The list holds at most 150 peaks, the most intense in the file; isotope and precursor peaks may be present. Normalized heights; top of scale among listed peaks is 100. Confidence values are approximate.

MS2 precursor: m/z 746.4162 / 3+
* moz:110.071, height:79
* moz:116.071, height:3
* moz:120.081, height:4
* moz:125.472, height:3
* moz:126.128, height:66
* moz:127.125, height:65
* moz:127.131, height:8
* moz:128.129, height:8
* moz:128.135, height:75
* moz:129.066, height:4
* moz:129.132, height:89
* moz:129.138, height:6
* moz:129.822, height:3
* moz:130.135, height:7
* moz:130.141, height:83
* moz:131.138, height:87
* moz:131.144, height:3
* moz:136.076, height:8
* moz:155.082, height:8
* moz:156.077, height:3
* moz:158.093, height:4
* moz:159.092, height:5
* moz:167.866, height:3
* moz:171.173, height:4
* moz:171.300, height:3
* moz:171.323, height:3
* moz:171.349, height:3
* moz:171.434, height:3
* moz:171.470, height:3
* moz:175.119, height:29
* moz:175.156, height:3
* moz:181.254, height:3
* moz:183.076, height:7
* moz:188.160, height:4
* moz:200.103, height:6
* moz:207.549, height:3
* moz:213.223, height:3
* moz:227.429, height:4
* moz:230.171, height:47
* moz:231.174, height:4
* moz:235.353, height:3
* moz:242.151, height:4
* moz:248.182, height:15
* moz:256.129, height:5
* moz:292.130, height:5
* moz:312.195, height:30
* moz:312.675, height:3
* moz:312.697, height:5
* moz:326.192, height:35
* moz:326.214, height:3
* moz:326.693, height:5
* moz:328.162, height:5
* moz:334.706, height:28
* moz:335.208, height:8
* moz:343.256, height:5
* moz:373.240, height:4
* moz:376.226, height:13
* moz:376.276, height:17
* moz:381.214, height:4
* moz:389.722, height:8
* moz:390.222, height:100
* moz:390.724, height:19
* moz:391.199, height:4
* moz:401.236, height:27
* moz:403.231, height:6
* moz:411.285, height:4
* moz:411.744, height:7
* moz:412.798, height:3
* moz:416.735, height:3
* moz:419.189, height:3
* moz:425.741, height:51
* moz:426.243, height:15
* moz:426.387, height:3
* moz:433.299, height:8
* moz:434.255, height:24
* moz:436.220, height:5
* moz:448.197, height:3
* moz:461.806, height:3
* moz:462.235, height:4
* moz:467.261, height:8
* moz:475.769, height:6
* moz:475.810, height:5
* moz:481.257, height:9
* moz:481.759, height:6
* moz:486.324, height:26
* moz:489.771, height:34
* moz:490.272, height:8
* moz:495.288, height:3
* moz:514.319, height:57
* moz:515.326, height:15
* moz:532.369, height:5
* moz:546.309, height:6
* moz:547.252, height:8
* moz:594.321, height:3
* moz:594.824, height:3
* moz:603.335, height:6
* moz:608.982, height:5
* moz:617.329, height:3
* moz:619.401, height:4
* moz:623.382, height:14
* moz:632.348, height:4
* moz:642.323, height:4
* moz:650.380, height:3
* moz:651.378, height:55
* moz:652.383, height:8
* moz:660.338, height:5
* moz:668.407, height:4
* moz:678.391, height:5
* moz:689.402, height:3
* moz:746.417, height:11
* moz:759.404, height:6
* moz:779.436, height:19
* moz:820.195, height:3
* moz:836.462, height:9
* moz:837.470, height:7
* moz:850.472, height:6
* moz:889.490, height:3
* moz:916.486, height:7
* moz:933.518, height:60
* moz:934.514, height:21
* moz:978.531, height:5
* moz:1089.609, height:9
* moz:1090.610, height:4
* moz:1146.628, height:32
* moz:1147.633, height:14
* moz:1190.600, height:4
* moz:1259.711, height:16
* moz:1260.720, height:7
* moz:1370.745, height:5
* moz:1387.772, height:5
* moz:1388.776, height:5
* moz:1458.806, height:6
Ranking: {"(tmt)-GNLHQAQLGGVPGTYQLVR": 0.99}
Intensity explained: 81% | Bond coverage: 14 of 18 | Species: Homo sapiens | Neutral mass: 2236.227 Da | Termini: one end was not made by the enzyme
Ion assignments: 110.071: H immonium, 126.128: tag reporter, 127.125: tag reporter, 127.131: tag reporter, 128.129: tag reporter, 128.135: tag reporter, 129.132: tag reporter, 129.138: tag reporter, 130.135: tag reporter, 130.141: tag reporter, 131.138: tag reporter, 131.144: tag reporter, 136.076: Y immonium, 155.082: int(PG), 158.093: y1-NH3, 175.119: y1, 200.103: int(QA), 230.171: tag ion, 231.174: tag ion isotope, 242.151: int(QL), 256.129: int(PGT), 292.130: int(YQ), 326.192: b4++, 326.693: b4++ isotope, 328.162: int(QAQ), 373.240: a2, 381.214: b5-H2O++, 390.222: b5++, 390.724: b5++ isotope, 401.236: b2, 416.735: b6-H2O++, 425.741: b6++, 426.243: b6++ isotope, 467.261: y8++, 481.257: b7-NH3++, 481.759: b7-NH3++ isotope, 486.324: a3, 489.771: b7++, 490.272: b7++ isotope, 514.319: b3, 515.326: b3 isotope, 546.309: b8++, 547.252: int(PGTYQ), 594.824: b10-NH3++, 603.335: b10++, 623.382: a4, 651.378: b4, 652.383: b4 isotope, 660.338: int(PGTYQL), 678.391: y5, 746.417: parent+++, 779.436: b5, 836.462: y7, 837.470: y7 isotope, 850.472: b6, 916.486: y8-NH3, 933.518: y8, 934.514: y8 isotope, 978.531: b7, 1089.609: y10, 1090.610: y10 isotope, 1146.628: y11, 1147.633: y11 isotope, 1259.711: y12, 1260.720: y12 isotope, 1370.745: y13-NH3, 1387.772: y13, 1388.776: y13 isotope, 1458.806: b13

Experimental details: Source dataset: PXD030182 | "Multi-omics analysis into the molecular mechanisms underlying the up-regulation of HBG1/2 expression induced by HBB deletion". Species: Homo sapiens. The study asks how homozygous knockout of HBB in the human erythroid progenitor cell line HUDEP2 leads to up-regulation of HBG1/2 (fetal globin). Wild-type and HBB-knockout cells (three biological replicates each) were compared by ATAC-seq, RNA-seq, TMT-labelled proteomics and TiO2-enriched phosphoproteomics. The sample: strain: HUDEP2; material: cells; mixed conditions: wild type and HBB knockout. Peptides were produced with trypsin as the protease. Instrument: LTQ Orbitrap; fragmentation: HCD.